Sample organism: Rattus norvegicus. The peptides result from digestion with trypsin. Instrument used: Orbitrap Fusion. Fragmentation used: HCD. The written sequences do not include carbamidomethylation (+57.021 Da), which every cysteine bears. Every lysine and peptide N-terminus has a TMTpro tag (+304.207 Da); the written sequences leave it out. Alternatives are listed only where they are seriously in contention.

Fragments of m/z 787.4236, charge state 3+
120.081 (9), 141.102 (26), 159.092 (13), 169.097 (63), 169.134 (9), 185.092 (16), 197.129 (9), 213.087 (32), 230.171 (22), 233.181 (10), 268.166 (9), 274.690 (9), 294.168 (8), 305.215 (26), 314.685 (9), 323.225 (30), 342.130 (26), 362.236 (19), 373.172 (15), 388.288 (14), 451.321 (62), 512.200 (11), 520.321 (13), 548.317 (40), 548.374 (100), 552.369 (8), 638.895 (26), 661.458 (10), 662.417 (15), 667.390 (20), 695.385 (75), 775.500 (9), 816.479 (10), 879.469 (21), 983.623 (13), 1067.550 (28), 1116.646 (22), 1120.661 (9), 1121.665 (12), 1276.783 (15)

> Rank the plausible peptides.
GWFPSSM[+15.9949]TEEILNPK
Estimated probability: 99%

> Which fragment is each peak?
120.081 (immonium F); 159.092 (immonium W); 185.092 (int. PS); 274.690 (y2(2+)); 305.215 (whole tag); 362.236 (b1); 451.321 (y1); 520.321 (a2); 548.317 (b2); 548.374 (y2); 662.417 (y3); 667.390 (a3); 695.385 (b3); 775.500 (y4); 879.469 (b5)

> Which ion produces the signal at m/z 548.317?
The m/z 548.317 peak is b2, meaning the first 2 residues (GW), charge 1+.

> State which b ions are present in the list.
b1, b2, b3 and b5.

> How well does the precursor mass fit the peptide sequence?
m/z calculated: 787.4199. Resulting error: +4.7 ppm.